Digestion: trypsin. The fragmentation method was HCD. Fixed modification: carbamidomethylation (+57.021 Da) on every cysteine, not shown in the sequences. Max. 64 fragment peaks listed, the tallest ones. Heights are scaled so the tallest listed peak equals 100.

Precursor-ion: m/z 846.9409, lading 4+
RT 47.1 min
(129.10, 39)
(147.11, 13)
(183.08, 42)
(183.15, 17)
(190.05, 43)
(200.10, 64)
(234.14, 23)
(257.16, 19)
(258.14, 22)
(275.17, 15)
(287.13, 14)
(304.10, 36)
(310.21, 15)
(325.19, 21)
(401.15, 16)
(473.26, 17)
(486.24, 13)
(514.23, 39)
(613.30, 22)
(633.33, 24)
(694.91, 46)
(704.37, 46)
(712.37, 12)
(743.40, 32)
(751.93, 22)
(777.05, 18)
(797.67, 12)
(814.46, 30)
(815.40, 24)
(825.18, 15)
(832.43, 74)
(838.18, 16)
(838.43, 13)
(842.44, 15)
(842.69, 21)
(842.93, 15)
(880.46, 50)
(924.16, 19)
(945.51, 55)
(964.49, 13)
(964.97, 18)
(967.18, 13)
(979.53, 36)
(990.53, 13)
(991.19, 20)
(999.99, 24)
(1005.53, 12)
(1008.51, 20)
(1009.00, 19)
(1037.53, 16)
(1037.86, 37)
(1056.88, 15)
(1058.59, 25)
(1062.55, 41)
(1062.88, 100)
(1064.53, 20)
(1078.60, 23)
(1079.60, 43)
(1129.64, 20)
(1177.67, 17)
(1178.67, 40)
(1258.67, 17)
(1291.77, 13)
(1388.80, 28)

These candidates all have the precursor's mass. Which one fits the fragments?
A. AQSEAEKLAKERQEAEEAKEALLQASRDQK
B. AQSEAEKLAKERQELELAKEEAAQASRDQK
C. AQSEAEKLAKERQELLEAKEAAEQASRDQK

A = AQSEAEKLAKERQEAEEAKEALLQASRDQK. Match counts for b and y ions: 17 for A, 11 for B and 11 for C.

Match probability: 99%
Interpreted peaks: 129.10 = y1-H2O, 147.11 = y1, 183.08 = b2-NH3, 200.10 = b2, 257.16 = y2-H2O, 258.14 = y2-NH3, 275.17 = y2, 287.13 = b3, 473.26 = y8^2, 633.33 = y5, 704.37 = y6, 777.05 = y20^3, 815.40 = y7-NH3, 832.43 = y7, 842.44 = precursor-H2O^4, 842.69 = precursor-NH3^4, 842.93 = precursor-NH3^4 iso1, 945.51 = y8, 990.53 = y26^3, 999.99 = b18^2, 1037.53 = b28^3, 1037.86 = b28^3 iso1, 1058.59 = y9, 1062.55 = y28^3, 1062.88 = y28^3 iso1, 1129.64 = y10, 1258.67 = y11